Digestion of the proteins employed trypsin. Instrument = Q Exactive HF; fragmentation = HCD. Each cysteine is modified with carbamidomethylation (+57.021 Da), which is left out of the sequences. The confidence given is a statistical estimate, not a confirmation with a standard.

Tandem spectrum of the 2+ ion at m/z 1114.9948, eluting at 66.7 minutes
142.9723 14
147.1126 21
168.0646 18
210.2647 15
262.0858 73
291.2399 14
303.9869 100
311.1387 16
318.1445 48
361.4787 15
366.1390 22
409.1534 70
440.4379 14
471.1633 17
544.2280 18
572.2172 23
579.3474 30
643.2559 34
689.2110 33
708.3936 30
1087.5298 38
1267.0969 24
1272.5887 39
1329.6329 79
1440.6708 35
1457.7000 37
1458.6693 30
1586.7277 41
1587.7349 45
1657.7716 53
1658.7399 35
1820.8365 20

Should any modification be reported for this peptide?
Nope.

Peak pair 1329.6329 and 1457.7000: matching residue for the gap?
Between the peaks lies a gap of 128.0671, matching glutamine (Q), for which the residue mass is 128.0586.

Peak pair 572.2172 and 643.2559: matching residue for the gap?
Between the peaks lies a gap of 71.0387, matching alanine (A), for which the residue mass is 71.0371.

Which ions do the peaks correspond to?
147.1126 [y1+]; 262.0858 [b2+]; 311.1387 [int(FY)]; 409.1534 [b3+]; 572.2172 [b4+]; 579.3474 [y5+]; 643.2559 [b5+]; 708.3936 [y6+]; 1087.5298 [y9+]; 1329.6329 [y12+]; 1440.6708 [y13-NH3+]; 1457.7000 [y13+]; 1586.7277 [y14+]; 1587.7349 [y14+ M+1]; 1657.7716 [y15+]; 1820.8365 [y16+]

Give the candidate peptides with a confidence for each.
{"TCFYAEQGGQTYDEGYLVK": "99%"}